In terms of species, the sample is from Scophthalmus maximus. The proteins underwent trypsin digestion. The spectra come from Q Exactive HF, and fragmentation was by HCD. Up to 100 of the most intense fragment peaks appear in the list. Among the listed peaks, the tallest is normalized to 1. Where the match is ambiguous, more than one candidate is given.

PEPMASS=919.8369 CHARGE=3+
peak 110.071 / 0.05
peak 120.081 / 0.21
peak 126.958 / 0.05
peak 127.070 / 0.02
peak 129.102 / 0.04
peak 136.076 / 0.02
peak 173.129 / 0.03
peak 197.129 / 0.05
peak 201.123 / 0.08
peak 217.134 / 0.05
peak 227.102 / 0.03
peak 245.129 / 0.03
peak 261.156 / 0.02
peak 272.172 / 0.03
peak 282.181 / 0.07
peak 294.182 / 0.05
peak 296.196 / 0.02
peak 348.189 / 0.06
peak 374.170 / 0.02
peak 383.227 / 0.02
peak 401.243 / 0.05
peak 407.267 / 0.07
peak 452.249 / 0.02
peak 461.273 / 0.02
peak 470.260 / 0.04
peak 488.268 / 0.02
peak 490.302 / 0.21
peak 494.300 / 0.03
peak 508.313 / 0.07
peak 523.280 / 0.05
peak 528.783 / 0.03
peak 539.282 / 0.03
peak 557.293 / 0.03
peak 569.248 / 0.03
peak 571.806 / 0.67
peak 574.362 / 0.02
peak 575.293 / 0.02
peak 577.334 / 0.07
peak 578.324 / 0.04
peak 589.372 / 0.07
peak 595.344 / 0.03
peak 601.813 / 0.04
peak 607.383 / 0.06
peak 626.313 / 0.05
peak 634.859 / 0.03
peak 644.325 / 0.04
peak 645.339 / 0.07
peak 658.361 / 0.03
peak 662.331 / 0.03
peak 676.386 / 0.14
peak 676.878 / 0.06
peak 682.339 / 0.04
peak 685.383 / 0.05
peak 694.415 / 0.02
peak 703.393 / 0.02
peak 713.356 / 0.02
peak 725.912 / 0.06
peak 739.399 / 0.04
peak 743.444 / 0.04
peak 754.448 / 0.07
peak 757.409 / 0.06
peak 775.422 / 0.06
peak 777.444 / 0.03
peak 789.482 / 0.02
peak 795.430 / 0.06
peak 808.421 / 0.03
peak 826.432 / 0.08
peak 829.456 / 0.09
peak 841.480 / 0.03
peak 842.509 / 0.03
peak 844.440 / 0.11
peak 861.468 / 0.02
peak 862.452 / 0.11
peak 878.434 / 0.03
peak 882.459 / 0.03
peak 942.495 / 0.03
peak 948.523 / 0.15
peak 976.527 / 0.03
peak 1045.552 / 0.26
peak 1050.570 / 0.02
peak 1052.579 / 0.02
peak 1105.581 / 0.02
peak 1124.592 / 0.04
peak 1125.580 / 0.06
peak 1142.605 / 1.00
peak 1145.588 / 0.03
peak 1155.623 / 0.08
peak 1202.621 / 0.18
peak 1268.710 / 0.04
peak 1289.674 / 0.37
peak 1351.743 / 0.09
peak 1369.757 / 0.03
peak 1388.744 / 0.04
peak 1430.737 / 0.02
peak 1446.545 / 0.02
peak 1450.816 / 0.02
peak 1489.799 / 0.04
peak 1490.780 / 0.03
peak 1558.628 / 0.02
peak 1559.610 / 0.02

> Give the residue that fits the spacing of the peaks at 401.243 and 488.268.
Difference 87.025, in line with serine (S) (residue mass 87.032).

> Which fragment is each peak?
- y2, 261.156
- y3, 348.189
- y4, 461.273
- y5, 574.362
- y6, 703.393
- y8, 861.468
- y10, 1045.552
- y10^2, 523.280
- y11, 1142.605
- y11^2, 571.806
- y12, 1289.674
- y12^2, 645.339
- y13, 1388.744
- y14, 1489.799
- y18^2, 948.523
- b2, 201.123
- b4, 401.243
- b5, 488.268
- b7, 662.331
- b8, 775.422
- b9, 862.452
- b12, 1155.623
- b13, 1268.710
- b14, 1369.757
- y1-H2O, 129.102
- y6-H2O, 685.383
- y11-H2O, 1124.592
- y11-NH3, 1125.580
- b3-H2O, 282.181
- b4-H2O, 383.227
- b5-H2O, 470.260
- b6-H2O, 557.293
- b7-H2O, 644.325
- b8-H2O, 757.409
- b9-H2O, 844.440
- b14-H2O, 1351.743
- b15-H2O, 1450.816
- a2, 173.129
- internal-PV, 197.129
- internal-FP-CO, 217.134
- internal-FP, 245.129
- internal-PPV, 294.182
- internal-PPVL, 407.267
- internal-PPVLT, 508.313
- internal-PPVLTV, 607.383
- immonium F, 120.081

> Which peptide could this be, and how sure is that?
LSVTSSSLSPPVLTVFPPSSAELLSNK
Estimated probability: 0.99

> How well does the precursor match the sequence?
The theoretical m/z is 919.8355, which gives an error of +1.5 ppm.

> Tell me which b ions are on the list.
b2, b4, b5, b7, b8, b9, b12, b13 and b14.

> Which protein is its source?
Ig-like domain-containing protein (LOC118288753, A0A8D3B9A6), residues 130 to 156 (not unique: other genes encoding it, 3).